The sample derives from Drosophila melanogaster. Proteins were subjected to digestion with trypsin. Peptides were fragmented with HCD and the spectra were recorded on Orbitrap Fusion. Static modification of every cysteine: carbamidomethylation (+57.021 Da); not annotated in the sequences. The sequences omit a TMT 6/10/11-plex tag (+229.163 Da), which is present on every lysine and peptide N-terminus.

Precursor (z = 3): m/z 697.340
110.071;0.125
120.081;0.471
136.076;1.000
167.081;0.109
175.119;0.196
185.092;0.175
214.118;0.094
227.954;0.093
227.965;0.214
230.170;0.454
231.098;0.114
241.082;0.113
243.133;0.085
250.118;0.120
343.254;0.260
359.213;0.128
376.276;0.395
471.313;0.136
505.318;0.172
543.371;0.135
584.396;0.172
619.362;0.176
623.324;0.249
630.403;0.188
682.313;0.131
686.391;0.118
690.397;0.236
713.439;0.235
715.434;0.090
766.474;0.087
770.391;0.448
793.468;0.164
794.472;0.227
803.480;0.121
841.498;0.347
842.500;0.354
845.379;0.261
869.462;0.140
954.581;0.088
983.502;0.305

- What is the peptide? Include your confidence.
  ETYFVNYVYGFSSER
Confidence in the match: 99%

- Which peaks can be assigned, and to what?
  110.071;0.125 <?>
120.081;0.471 <imm. F>
136.076;1.000 <imm. Y>
167.081;0.109 <?>
175.119;0.196 <y1+>
185.092;0.175 <?>
214.118;0.094 <?>
227.954;0.093 <?>
227.965;0.214 <?>
230.170;0.454 <whole tag>
231.098;0.114 <?>
241.082;0.113 <?>
243.133;0.085 <?>
250.118;0.120 <?>
343.254;0.260 <?>
359.213;0.128 <b1+>
376.276;0.395 <?>
471.313;0.136 <?>
505.318;0.172 <?>
543.371;0.135 <?>
584.396;0.172 <?>
619.362;0.176 <?>
623.324;0.249 <b3+>
630.403;0.188 <?>
682.313;0.131 <y6+>
686.391;0.118 <?>
690.397;0.236 <?>
713.439;0.235 <?>
715.434;0.090 <?>
766.474;0.087 <?>
770.391;0.448 <b4+>
793.468;0.164 <?>
794.472;0.227 <?>
803.480;0.121 <?>
841.498;0.347 <?>
842.500;0.354 <?>
845.379;0.261 <y7+>
869.462;0.140 <b5+>
954.581;0.088 <?>
983.502;0.305 <b6+>

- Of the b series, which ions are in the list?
  b1, b3, b4, b5 and b6.

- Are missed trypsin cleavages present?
  Zero missed sites.

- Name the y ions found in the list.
  y1, y6 and y7.